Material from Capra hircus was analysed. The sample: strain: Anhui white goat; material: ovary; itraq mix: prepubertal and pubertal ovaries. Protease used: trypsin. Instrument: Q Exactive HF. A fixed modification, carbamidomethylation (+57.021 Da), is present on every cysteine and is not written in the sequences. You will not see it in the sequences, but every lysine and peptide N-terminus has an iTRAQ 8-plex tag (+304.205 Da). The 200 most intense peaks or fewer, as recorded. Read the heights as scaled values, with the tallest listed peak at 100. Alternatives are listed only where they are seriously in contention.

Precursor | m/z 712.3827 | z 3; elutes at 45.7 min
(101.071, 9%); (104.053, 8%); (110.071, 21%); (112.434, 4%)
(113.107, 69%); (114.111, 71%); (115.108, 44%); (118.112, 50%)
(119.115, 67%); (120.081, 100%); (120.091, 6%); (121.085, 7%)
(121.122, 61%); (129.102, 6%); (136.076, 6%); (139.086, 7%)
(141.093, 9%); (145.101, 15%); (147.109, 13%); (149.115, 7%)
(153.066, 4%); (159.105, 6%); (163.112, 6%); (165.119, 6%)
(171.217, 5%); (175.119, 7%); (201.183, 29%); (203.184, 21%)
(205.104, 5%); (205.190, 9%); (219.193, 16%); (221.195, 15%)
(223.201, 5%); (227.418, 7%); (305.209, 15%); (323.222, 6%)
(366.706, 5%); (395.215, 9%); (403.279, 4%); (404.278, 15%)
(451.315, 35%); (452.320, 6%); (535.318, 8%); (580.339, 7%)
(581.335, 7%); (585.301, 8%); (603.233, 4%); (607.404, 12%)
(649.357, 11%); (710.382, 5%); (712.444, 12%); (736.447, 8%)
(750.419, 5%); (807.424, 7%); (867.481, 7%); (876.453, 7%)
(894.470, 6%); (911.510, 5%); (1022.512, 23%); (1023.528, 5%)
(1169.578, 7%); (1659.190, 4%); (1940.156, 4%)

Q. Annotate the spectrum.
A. 451.315 -> y1 +K | 607.404 -> y3 +GV | 736.447 -> y4 +E | 867.481 -> y5 +M | 404.278 -> b1 +V | 535.318 -> b2 +M | 649.357 -> b3 +N | 750.419 -> b4 +T | 807.424 -> b5 +G | 894.470 -> b6 +S | 1022.512 -> b7 +Q | 1169.578 -> b8 +F | 876.453 -> b6-H2O | 101.071 -> imm(Q) | 104.053 -> imm(M) | 305.209 -> whole tag | 113.107 -> reporter | 114.111 -> reporter | 115.108 -> reporter | 118.112 -> reporter | 119.115 -> reporter | 121.122 -> reporter | 452.320 -> y1+i

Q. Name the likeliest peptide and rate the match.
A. VMNTGSQFVMEGVK
Match probability: 0.99

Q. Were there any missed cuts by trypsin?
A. The peptide contains none.

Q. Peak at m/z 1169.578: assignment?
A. What appears at m/z 1169.578 is b8, namely the first 8 residues (VMNTGSQF), charge 1+.